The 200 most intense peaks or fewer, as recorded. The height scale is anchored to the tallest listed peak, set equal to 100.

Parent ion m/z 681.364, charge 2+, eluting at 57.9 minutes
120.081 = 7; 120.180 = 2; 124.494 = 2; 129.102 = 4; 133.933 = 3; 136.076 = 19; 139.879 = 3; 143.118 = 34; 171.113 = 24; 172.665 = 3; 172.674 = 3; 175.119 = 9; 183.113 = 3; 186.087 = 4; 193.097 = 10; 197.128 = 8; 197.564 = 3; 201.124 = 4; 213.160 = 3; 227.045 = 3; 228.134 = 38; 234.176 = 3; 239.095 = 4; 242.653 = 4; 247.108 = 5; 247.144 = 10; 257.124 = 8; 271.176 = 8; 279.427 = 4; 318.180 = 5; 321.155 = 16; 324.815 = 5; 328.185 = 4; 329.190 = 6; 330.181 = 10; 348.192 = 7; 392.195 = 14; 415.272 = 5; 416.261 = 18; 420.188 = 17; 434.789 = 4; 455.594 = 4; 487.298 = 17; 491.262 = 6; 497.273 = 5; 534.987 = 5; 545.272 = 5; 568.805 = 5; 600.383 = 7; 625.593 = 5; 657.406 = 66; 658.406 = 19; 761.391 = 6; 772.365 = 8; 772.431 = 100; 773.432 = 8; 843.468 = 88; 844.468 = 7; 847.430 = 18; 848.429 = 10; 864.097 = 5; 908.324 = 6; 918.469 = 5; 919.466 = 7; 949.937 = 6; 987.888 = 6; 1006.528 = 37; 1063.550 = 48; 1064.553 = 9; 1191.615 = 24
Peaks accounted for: y1 +R at 175.119, y4 +GLA at 416.261, y5 +A at 487.298, y6 +L at 600.383, y7 +G at 657.406, y8 +D at 772.431, y9 +A at 843.468, y10 +Y at 1006.528, y11 +G at 1063.550, y13 +GA at 1191.615, b2 +AV at 171.113, b3 +G at 228.134, a2 at 143.118, internal-GAG at 186.087, immonium Y at 136.076, y7 M+1 at 658.406, y8 M+1 at 773.432, y9 M+1 at 844.468, y11 M+1 at 1064.553
Peptide call: AVGAGYADGLAGLAR 99%
Chemical formula: C59H96N18O19
Monoisotopic mass: 1360.7099 Da
Matched intensity: 65%
Bond coverage: 11 of 14
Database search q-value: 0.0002
From protein: Chemical-damaging agent resistance protein C (THSYN_05180, A0A2K8UGK8)
Location: 171-185
Species: Candidatus Thiodictyon
Precursor neutral mass: 1360.713 Da

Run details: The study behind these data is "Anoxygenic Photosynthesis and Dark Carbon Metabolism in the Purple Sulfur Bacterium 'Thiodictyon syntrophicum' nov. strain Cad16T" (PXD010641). The sample material stems from Candidatus Thiodictyon syntrophicum str. Cad16. Recorded for this sample: strain: Cad16T; genome: GCA_002813775.1; material: cells from in situ dialysis bag culture; medium: autotrophic Pfennig's medium II; setting: Lake Cadagno chemocline, in situ. Proteolysis was carried out with trypsin. The instrument was Q Exactive, and the fragmentation method was HCD.